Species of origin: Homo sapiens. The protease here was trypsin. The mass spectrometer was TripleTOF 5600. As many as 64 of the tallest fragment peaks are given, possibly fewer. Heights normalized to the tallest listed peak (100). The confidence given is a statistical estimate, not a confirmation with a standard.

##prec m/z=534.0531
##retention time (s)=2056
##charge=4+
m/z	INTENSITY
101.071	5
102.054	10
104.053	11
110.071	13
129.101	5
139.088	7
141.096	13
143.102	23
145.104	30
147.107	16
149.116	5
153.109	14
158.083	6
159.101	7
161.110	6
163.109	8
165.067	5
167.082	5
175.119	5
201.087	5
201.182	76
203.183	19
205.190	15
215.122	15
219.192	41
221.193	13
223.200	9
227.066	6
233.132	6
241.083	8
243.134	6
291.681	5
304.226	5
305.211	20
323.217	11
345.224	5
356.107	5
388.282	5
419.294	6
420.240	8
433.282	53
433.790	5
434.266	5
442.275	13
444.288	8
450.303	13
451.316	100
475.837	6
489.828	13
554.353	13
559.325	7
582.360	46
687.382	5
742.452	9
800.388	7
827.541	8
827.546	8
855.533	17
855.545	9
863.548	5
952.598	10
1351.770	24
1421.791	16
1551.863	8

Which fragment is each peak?
- 451.316: y1+ +K[iTRAQ8plex]
- 582.360: y2+ +M
- 291.681: y2++
- 433.282: b2++ +[iTRAQ8plex]-QK[iTRAQ8plex]
- 489.828: b3++ +L
- 554.353: b4++ +E
- 1351.770: b6+ +ED
- 1551.863: b8+ +AE
- 101.071: Q immonium
- 102.054: E immonium
- 104.053: M immonium
- 305.211: tag ion

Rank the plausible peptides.
#1 [iTRAQ8plex]-QK[iTRAQ8plex]LEEDAEMK[iTRAQ8plex] 99%

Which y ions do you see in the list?
y1 and y2.